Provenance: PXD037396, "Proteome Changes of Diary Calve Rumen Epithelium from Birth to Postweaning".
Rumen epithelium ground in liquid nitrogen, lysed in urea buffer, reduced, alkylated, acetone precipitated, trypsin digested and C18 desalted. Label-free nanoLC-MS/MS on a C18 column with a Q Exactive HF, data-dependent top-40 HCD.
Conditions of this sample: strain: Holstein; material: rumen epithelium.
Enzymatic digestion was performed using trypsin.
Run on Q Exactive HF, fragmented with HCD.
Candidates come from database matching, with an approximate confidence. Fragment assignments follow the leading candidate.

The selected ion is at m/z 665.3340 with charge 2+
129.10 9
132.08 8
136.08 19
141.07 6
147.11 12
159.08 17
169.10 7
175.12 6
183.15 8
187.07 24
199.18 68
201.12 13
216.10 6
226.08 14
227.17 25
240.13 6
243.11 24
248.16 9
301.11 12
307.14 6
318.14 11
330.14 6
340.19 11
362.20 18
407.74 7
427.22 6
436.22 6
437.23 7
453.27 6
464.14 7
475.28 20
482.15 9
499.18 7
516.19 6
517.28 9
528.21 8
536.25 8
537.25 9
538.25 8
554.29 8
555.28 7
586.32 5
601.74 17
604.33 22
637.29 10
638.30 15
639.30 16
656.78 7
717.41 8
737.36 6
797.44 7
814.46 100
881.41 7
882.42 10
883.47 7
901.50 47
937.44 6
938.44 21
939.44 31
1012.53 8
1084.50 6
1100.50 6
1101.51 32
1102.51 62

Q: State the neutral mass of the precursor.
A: First m/z − 1.00728, then × 2: 1328.653 Da.

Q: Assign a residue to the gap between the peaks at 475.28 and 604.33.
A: The difference is 129.05, which corresponds to glutamate (E), residue mass 129.04.

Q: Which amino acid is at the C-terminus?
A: K (lysine).

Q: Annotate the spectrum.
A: 147.11 = y(1) +K; 248.16 = y(2) +T; 362.20 = y(3) +N; 475.28 = y(4) +L; 604.33 = y(5) +E; 717.41 = y(6) +I; 814.46 = y(7) +P; 407.74 = y(7)^2; 901.50 = y(8) +S; 187.07 = b(2) +GE; 301.11 = b(3) +N; 129.10 = y(1)-H2O; 586.32 = y(5)-H2O; 797.44 = y(7)-NH3; 1012.53 = y(9)-NH3; 499.18 = b(5)-NH3; 159.08 = a(2); 330.14 = NQS internal; 340.19 = PIE internal; 427.22 = SPIE internal; 453.27 = PIEL internal

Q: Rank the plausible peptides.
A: GENQSPIELNTK - near certain, 99%